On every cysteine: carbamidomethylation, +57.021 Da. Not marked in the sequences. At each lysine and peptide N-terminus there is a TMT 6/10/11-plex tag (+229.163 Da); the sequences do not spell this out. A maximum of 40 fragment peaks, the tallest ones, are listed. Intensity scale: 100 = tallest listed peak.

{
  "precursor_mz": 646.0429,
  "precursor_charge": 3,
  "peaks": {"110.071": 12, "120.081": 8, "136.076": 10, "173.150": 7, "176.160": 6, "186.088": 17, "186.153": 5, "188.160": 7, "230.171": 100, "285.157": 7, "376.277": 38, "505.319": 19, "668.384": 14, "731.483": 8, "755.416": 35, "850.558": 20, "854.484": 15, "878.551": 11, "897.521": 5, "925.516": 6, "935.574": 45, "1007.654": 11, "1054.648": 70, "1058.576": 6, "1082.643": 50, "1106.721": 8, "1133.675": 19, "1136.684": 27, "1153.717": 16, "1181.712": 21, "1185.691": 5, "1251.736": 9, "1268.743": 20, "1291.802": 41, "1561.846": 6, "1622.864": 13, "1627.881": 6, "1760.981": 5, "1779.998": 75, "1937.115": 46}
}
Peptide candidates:
1) SKGFGFVSYEK (99%)
Modifications: only the fixed ones; Chemical formula: C83[13C]12H145N16[15N]3O23; Calculated monoisotopic mass: 1935.1074 Da; Bond coverage: 8 of 10; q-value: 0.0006; Protein's organism: Homo sapiens; Observed mass: 1935.107 Da; Residues the ladder does not order: S1-G3
Peak labels: 120.081 -> imm(F), 136.076 -> imm(Y), 230.171 -> intact tag, 376.277 -> y1, 505.319 -> y2, 668.384 -> y3, 731.483 -> b3, 755.416 -> y4, 850.558 -> a4, 854.484 -> y5, 878.551 -> b4, 935.574 -> b5, 1054.648 -> a6, 1058.576 -> y7, 1082.643 -> b6, 1153.717 -> a7, 1181.712 -> b7, 1268.743 -> b8

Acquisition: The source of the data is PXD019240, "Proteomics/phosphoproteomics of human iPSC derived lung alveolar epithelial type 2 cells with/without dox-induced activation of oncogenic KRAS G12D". Biological source: Homo sapiens. Conditions of this sample: strain: iPSC line with NKX2-1 GFP and SFTPC tdTomato reporters; material: iPSC-derived alveolar epithelial type 2 cells; genotype: doxycycline-inducible KRAS G12D in AAVS1; extract: whole proteome; tmt mix: doxycycline vs vehicle. Digestion enzyme: trypsin. MS used: Q Exactive HF-X. Fragment m/z values are singly charged equivalents where a charge could be assigned, and as recorded otherwise.